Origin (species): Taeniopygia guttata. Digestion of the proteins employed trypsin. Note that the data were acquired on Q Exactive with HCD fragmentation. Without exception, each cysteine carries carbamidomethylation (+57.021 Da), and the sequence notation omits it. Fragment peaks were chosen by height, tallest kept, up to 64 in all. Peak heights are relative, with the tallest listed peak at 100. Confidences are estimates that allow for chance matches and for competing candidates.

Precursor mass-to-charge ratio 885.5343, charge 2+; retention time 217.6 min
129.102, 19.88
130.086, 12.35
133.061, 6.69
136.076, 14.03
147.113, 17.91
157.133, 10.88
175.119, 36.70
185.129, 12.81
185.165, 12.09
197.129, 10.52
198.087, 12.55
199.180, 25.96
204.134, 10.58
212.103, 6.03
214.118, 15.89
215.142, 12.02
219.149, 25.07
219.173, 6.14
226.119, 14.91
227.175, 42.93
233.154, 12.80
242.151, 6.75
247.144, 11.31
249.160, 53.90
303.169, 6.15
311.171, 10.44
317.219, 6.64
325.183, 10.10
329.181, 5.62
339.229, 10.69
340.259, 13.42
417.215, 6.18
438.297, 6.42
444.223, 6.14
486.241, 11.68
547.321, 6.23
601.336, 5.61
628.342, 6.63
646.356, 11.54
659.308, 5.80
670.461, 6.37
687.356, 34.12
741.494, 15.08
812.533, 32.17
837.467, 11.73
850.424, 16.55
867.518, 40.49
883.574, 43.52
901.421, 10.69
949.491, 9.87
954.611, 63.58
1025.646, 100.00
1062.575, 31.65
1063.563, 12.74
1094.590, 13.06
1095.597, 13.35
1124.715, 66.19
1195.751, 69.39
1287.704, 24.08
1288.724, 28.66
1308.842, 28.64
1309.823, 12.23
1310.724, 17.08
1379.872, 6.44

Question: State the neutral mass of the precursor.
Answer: It is 1769.054 Da, since (m/z − 1.00728) × 2 gives that value.

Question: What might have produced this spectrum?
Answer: FVGSALAVAAAAAALVVLR, probability 99%

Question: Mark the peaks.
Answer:
1025.646	y11
1195.751	y13
1124.715	y12
954.611	y10
883.574	y9
175.119	y1
812.533	y8
1308.842	y14
219.149	a2
214.118	int(AAA)
741.494	y7
185.129	int(AL)
646.356	b7
247.144	b2
157.133	int(AL-28)
242.151	int(AVA)
628.342	b7-18
1379.872	y15
670.461	y6
444.223	b5-18
329.181	int(GSAL)

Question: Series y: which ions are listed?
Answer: y1, y6, y7, y8, y9, y10, y11, y12, y13, y14 and y15.

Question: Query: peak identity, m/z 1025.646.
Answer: The ion y11 accounts for m/z 1025.646: the last 11 residues (AAAAAALVVLR), charge 1+.

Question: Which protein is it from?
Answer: Protein JTB (H1A443), residues 74 to 92.